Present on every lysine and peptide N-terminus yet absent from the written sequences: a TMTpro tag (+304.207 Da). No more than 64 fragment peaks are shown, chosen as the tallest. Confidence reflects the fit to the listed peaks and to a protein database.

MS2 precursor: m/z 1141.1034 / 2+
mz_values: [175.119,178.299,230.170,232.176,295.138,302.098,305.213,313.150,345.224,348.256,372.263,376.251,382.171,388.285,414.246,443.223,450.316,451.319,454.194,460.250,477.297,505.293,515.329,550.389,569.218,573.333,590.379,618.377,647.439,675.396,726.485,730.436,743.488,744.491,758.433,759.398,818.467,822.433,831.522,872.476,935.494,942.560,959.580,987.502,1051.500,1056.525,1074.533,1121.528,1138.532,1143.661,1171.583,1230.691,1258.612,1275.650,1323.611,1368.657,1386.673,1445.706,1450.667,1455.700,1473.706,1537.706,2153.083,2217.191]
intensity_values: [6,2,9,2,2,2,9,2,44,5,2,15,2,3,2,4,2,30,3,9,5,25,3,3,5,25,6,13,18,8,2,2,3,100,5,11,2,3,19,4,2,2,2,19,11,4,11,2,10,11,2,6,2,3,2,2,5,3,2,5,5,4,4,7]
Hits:
1. AELGM(+15.99)NDSPSQSPPVK, very high, 99%
Modifications: oxidation on M5; Cleavages seen: 13 of 15; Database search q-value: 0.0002
Peak identities:
295.138 int. PSQ-18
305.213 whole tag
313.150 int. PSQ
348.256 a1
376.251 b1
451.319 y1
477.297 a2
505.293 b2
550.389 y2
590.379 a3
618.377 b3
647.439 y3
675.396 b4
726.485 y4-18
744.491 y4
758.433 b5-64
822.433 b5
831.522 y5
872.476 b6-64
942.560 y6-17
959.580 y6
987.502 b7-64
1051.500 b7
1074.533 b8-64
1138.532 b8
1143.661 y8
1171.583 b9-64
1230.691 y9
1258.612 b10-64
1386.673 b11-64
1450.667 b11
1473.706 b12-64
1537.706 b12

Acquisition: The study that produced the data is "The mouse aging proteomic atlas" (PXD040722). Organism of origin: Mus musculus. Conditions of this sample: strain: C57BL/6J; genotype: wild type; mixed in run: ages 6, 15, 24 and 30 months. Cleaved with trypsin. The peptides were measured on Orbitrap Fusion Lumos.